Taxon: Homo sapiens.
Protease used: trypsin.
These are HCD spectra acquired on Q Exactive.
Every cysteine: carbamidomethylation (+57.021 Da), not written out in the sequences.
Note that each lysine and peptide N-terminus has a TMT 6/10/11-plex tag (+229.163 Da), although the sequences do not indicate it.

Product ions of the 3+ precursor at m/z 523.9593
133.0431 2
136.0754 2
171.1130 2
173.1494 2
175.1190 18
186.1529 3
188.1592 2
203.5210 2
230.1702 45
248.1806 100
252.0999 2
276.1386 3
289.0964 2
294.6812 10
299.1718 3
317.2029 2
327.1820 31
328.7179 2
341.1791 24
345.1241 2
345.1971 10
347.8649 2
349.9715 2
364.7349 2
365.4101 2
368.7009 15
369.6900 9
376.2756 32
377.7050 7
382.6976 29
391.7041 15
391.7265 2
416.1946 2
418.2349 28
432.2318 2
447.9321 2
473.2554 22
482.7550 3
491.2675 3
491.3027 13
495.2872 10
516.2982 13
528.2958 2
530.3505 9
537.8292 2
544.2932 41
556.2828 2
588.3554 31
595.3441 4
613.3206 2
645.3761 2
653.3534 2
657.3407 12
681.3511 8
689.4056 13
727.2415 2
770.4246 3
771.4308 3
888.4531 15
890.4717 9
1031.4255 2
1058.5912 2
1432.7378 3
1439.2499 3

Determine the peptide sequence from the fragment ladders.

Precursor m/z 523.9593, charge 3+, neutral mass 1568.856 Da.

y ions: C-terminus first, starting mass water plus a proton (19.018):
y1 376.2756: +357.2578 = K(+229.16)
y2 491.3027: +115.0271 = D
y3 588.3554: +97.0527 = P
y4 689.4056: +101.0502 = T
Whole peptide (MH+) minus the last y ion: 880.46 = an unread stretch

We read the b series from the N-terminus, starting from a proton (1.007):
b1 345.1971: +344.1898 = D with the terminal +229.16
b2 473.2554: +128.0583 = Q
b3 544.2932: +71.0378 = A
b4 681.3511: +137.0579 = H

Across the two ladders, b 681.3511 to the complement of y 689.4056: 200.11 = a gap, perhaps L/I + S, or T + V

Sequence with mass gaps: DQAH[200.11 Da]TPDK.

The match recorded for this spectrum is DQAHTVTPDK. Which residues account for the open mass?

Gap 200.11 -> TV (200.116)
The peptide's calculated mass is 1568.856 Da.

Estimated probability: 0.99
What each peak is: 230.1702 is intact tag | 294.6812 is y3²⁺ | 317.2029 is a1 | 341.1791 is b4²⁺ | 345.1971 is b1 | 376.2756 is y1 | 382.6976 is b5-H2O²⁺ | 391.7041 is b5²⁺ | 432.2318 is b6-H2O²⁺ | 473.2554 is b2 | 482.7550 is b7-H2O²⁺ | 491.3027 is y2 | 516.2982 is a3 | 544.2932 is b3 | 588.3554 is y3 | 653.3534 is a4 | 681.3511 is b4 | 689.4056 is y4